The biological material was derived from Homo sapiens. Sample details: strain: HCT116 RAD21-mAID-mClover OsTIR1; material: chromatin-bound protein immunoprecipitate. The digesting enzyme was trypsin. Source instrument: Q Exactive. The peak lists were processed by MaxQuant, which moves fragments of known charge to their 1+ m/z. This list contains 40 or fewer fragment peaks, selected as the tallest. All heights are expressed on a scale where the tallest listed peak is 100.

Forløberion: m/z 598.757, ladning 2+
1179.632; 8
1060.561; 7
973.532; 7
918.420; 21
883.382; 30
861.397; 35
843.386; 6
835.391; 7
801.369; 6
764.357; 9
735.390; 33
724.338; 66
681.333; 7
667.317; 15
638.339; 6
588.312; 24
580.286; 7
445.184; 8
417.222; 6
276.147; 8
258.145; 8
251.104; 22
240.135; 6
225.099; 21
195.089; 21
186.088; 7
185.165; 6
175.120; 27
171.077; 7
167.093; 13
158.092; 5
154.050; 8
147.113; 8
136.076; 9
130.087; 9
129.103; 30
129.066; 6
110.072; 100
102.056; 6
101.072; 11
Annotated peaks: 101.072 (immonium Q), 110.072 (immonium H), 136.076 (immonium Y), 158.092 (y(1)-NH3), 167.093 (internal GH-CO), 175.120 (y(1)), 186.088 (internal GQ), 195.089 (internal GH), 251.104 (a(2)), 417.222 (y(4)), 445.184 (internal HGSY), 580.286 (y(5)), 667.317 (y(6)), 724.338 (y(7)), 843.386 (y(8)-H2O), 861.397 (y(8)), 918.420 (y(9))
Best hit: DYGHGSYGGQR
Confidence in the match: near certain, 99%
PTMs: none | Calculated monoisotopic mass: 1195.5006 Da | Intensity explained: 59% | Backbone bonds with an ion: 7 of 10 | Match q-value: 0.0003 | Protein: DBIRD complex subunit ZNF326 (ZNF326, Q5BKZ1) | Protein's organism: Homo sapiens | Precursor neutral mass: 1195.499 Da | Order taken from the database: D1-Y2, G8-Q10